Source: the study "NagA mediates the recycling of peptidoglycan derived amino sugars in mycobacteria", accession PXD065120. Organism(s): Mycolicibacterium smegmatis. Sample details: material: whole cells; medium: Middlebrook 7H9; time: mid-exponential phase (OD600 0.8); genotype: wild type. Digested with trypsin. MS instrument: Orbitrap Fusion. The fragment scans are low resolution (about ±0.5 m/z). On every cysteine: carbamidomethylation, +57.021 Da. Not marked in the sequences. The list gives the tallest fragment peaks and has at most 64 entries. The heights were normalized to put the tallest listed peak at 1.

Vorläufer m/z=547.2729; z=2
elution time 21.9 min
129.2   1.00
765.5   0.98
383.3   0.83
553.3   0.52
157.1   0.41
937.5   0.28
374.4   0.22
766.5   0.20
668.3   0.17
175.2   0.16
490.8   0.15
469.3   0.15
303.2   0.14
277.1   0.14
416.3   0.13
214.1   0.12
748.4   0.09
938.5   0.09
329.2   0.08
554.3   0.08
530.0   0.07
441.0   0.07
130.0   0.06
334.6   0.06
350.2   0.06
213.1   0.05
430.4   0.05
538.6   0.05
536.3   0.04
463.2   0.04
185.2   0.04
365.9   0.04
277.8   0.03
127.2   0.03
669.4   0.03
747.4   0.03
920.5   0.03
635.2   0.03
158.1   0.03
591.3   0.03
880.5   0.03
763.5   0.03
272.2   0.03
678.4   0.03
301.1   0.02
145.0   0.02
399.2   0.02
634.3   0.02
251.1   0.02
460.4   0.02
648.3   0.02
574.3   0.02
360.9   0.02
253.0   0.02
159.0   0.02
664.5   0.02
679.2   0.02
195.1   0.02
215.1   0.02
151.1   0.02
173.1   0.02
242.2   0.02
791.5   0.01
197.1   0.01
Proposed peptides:
1. GVGDPDHLQR - near certain, 99%
Modified residues: none; Elemental formula: C45H72N16O16; Calculated monoisotopic mass: 1092.5312 Da; Mass error: +0.0 ppm; Explained intensity: 81%; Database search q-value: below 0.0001; Species: Mycolicibacterium smegmatis; Neutral mass: 1092.531 Da
Fragment assignments:
m/z 129.2: a2
m/z 765.5: y6
m/z 383.3: y6++
m/z 553.3: y4
m/z 157.1: b2
m/z 937.5: y8
m/z 374.4: y6-H2O++
m/z 766.5: y6 isotope
m/z 668.3: y5
m/z 175.2: y1
m/z 469.3: y8++
m/z 303.2: y2
m/z 416.3: y3
m/z 214.1: b3
m/z 748.4: y6-NH3
m/z 938.5: y8 isotope
m/z 329.2: b4
m/z 554.3: y4 isotope
m/z 536.3: y4-NH3
m/z 669.4: y5 isotope
m/z 747.4: y6-H2O
m/z 920.5: y8-NH3
m/z 880.5: y7
m/z 763.5: a8
m/z 678.4: b7
m/z 301.1: a4
m/z 399.2: y3-NH3
m/z 791.5: b8